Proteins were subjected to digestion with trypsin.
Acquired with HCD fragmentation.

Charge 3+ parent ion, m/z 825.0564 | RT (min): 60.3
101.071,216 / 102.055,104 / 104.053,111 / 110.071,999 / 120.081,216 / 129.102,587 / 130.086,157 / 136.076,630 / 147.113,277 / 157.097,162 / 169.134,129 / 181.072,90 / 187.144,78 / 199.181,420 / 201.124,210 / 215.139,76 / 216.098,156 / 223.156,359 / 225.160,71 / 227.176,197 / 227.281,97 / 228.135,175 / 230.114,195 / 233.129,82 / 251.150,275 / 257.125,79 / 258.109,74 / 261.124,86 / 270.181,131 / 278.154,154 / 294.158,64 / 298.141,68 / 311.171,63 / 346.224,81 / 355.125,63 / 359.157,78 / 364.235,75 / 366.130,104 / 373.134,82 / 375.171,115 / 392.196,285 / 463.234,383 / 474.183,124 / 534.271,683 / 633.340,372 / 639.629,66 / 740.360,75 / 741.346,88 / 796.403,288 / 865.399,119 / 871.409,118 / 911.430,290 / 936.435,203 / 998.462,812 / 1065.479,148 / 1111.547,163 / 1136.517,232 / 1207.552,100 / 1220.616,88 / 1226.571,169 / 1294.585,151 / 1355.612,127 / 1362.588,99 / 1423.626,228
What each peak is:
998.462: y9
534.271: y5
136.076: imm(Y)
129.102: a2
463.234: y4
633.340: y6
911.430: y8
796.403: y7
392.196: y3
147.113: y1
101.071: imm(Q)
201.124: int IS
230.114: int TQ
228.135: int IN
1226.571: y11
1111.547: y10
157.097: b2
130.086: y1-NH3
216.098: int NT
278.154: y2
270.181: b3
1355.612: y12
474.183: int TQED
375.171: y3-NH3
104.053: imm(M)
102.055: imm(E)
366.130: int SDY
1362.588: b13
741.346: b8-NH3
261.124: y2-NH3
373.134: int QED
257.125: int AAN
359.157: int TQE
740.360: b8-H2O
258.109: int QE
355.125: int QED-H2O
Rank 1: GVINTDGTMTQEDISDYVAANMK
Chance of being right: 0.90
Modifications: none
Calculated monoisotopic mass: 2472.1149 Da
Backbone bonds with an ion: 14 of 22
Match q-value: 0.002
Observed mass: 2472.147 Da
Peptide ends: one end was not made by the enzyme